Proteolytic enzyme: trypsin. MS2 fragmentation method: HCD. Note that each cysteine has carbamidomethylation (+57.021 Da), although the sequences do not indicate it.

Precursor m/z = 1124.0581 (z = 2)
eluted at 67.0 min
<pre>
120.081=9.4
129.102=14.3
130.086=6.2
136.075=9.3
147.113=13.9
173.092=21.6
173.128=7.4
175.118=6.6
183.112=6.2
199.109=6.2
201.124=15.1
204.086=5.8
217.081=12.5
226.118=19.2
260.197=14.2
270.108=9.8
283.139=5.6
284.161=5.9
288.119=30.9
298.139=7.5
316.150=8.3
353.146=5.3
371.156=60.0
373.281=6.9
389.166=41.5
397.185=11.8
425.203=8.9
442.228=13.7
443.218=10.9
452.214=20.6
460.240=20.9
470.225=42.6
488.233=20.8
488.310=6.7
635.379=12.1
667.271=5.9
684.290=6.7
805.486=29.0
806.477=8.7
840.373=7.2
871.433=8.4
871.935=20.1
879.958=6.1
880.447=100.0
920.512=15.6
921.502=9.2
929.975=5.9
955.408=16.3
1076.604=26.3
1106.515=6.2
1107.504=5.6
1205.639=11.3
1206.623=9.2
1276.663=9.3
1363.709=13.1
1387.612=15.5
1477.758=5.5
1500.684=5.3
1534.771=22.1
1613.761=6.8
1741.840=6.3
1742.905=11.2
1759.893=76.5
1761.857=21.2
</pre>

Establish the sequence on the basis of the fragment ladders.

The precursor sits at m/z 1124.0581 with charge 2+, so the neutral mass is 2246.102 Da.

We read the y series from the C-terminus, starting from water plus a proton (19.018):
y1 147.113: +128.095 = K
y2 260.197: +113.084 = L/I
y3 373.281: +113.084 = L/I
y4 488.310: +115.029 = D
y5 635.379: +147.069 = F
y7 805.486: +170.107 = perhaps A + V, or G + L/I (order unknown)
y8 920.512: +115.026 = D
y ion 1076.604: +156.092 = perhaps R, or G + V (order unknown)
y ion 1205.639: +129.035 = E
y ion 1276.663: +71.024 = A
y ion 1363.709: +87.046 = S
y ion 1477.758: +114.049 = N
y ion 1534.771: +57.013 = G
y ion 1759.893: +225.122 = perhaps P + Q (order unknown)
The gap from the last y ion to the whole peptide (MH+) is 487.22, which corresponds to residues left unassigned

Here is the b series, read from the N-terminus and starting from a proton (1.007):
b2 173.092: +172.085 = perhaps A + T (order unknown)
b3 288.119: +115.027 = D
b4 389.166: +101.047 = T
b5 488.233: +99.067 = V

Combined: (172.085 Da)DTV(225.122 Da)GNSAE(156.092 Da)D(170.107 Da)FDLLK. These steps give only the mass of each gap. L = Leu or Ile.

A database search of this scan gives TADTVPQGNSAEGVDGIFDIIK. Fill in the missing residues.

Gap 172.085 -> TA (172.085)
Gap 225.122 -> PQ (225.111)
Gap 156.092 -> GV (156.090)
Gap 170.107 -> GI (170.106)
Total: 2246.107 Da calculated, 2246.102 Da from the precursor.

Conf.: 99%
Fragment ions: y(1) +K (147.113), y(2) +I (260.197), y(3) +I (373.281), y(4) +D (488.310), y(5) +F (635.379), y(7) +GI (805.486), y(8) +D (920.512), y(10) +GV (1076.604), y(11) +E (1205.639), y(12) +A (1276.663), y(13) +S (1363.709), y(14) +N (1477.758), y(15) +G (1534.771), y(17) +PQ (1759.893), y(17)^2+ (880.447), y(18)^2+ +V (929.975), b(2) +TA (173.092), b(3) +D (288.119), b(4) +T (389.166), b(5) +V (488.233), y(1)-H2O (129.102), y(1)-NH3 (130.086), y(17)-H2O^2+ (871.433), y(17)-NH3^2+ (871.935), b(3)-H2O (270.108), b(4)-H2O (371.156), b(5)-H2O (470.225), a(5) (460.240), internal-TV-CO (173.128), internal-TV-H2O (183.112), internal-TV (201.124), internal-DT (217.081), internal-PQ (226.118), internal-PQG (283.139), internal-DTV-H2O (298.139), internal-DTV (316.150), internal-PQGN (397.185), F immonium (120.081)